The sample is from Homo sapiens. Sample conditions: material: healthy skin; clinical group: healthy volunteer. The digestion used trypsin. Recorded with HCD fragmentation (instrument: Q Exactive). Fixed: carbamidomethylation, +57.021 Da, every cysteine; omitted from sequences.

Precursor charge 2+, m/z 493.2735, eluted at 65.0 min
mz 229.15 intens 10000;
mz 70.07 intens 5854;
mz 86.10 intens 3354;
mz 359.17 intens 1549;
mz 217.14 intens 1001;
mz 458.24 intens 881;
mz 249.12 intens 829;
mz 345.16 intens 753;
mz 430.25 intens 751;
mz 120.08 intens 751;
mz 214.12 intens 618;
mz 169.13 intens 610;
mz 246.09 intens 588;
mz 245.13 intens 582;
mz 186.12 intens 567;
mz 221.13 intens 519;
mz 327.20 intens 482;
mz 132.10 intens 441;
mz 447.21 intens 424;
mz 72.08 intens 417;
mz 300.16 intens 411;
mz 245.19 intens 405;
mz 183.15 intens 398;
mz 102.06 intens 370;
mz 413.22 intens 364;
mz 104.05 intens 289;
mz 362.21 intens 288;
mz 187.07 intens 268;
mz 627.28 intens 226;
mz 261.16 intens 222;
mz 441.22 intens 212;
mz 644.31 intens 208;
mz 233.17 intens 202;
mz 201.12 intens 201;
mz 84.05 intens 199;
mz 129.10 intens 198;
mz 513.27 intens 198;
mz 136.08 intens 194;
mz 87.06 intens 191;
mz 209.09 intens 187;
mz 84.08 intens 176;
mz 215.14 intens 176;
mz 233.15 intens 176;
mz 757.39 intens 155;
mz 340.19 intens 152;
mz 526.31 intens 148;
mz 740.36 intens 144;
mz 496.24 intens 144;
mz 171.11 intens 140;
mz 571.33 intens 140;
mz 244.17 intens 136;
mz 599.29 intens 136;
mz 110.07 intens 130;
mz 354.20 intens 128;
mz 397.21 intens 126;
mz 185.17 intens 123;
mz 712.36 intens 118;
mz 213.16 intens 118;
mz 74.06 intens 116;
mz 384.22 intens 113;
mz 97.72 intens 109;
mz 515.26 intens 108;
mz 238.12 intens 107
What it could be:
- IMNVIGEPI (99%)
Mods: none | Monoisotopic mass: 984.5314 Da | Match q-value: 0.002 | Species: Homo sapiens | Neutral mass: 984.532 Da | Peptide ends: one end was not made by the enzyme
Explained peaks: immonium P (70.07) | immonium V (72.08) | immonium E-18 (84.05) | immonium L/I (86.10) | immonium N (87.06) | immonium E (102.06) | immonium M (104.05) | y(1) (132.10) | internal IG (171.11) | internal VI-28 (185.17) | internal NV-28 (186.12) | internal GE (187.07) | internal VI (213.16) | internal NV (214.12) | a(2) (217.14) | y(2) (229.15) | b(2) (245.13) | internal MN (246.09) | internal IGE (300.16) | internal NVI (327.20) | y(3)-18 (340.19) | internal MNV (345.16) | b(3) (359.17) | internal NVIG (384.22) | y(4)-18 (397.21) | a(4) (430.25) | b(4)-17 (441.22) | b(4) (458.24) | b(5) (571.33) | b(7)-17 (740.36) | b(7) (757.39)